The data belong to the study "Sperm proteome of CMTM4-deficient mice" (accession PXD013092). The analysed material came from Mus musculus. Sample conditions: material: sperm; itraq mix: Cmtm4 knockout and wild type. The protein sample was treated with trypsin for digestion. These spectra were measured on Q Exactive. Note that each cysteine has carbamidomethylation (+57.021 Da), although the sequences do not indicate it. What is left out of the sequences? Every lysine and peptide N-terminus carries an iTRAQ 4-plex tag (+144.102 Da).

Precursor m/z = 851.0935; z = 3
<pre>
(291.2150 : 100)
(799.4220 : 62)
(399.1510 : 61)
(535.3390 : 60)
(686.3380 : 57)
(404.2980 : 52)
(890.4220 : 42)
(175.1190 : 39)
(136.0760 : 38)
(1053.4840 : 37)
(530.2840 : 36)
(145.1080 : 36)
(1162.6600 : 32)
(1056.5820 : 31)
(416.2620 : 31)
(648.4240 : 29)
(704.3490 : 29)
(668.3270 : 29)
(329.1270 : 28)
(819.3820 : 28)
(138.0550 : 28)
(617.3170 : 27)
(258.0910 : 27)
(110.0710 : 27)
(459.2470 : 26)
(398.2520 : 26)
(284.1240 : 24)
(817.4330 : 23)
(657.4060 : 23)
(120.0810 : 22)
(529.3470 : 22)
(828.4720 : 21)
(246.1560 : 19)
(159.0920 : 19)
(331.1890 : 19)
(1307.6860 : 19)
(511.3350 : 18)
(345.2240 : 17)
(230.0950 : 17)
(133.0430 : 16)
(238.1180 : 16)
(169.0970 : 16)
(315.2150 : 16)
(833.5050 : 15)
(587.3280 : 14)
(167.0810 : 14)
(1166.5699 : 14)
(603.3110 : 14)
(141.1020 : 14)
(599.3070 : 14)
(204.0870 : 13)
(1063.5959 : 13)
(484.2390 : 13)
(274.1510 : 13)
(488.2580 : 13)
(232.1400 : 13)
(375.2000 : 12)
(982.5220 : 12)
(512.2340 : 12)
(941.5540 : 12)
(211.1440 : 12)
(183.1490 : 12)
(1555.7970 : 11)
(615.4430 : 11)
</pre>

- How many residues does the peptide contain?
  Residues: 20.

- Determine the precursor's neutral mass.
  Multiplying (m/z − 1.00728) by 3 gives a neutral mass of 2550.259 Da.

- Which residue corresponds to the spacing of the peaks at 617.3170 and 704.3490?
  The gap equals 87.0320 and corresponds to serine (S), which has a residue mass of 87.0320.

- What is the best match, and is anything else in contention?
  WQASSLPADDLCTENAIMLK
Assignment confidence: confident
Alternatives: nothing close

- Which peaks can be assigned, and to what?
  C(cam) immonium at 133.0430, intact tag at 145.1080, W immonium at 159.0920, internal-PAD at 284.1240, y1 at 291.2150, b1 at 331.1890, internal-PADD at 399.1510, y2 at 404.2980, b2 at 459.2470, internal-PADDL at 512.2340, b3 at 530.2840, y3 at 535.3390, b4-18 at 599.3070, y9-18^2 at 603.3110, b4 at 617.3170, y4 at 648.4240, b5-18 at 686.3380, b5 at 704.3490, b6-18 at 799.4220, b6 at 817.4330, y6 at 833.5050, y8 at 1063.5959

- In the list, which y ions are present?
  y1, y2, y3, y4, y6 and y8.

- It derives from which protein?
  Cytoplasmic dynein 1 heavy chain 1 (Dync1h1, Q9JHU4), residues 3560 to 3579.

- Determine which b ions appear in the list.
  b1, b2, b3, b4, b5 and b6.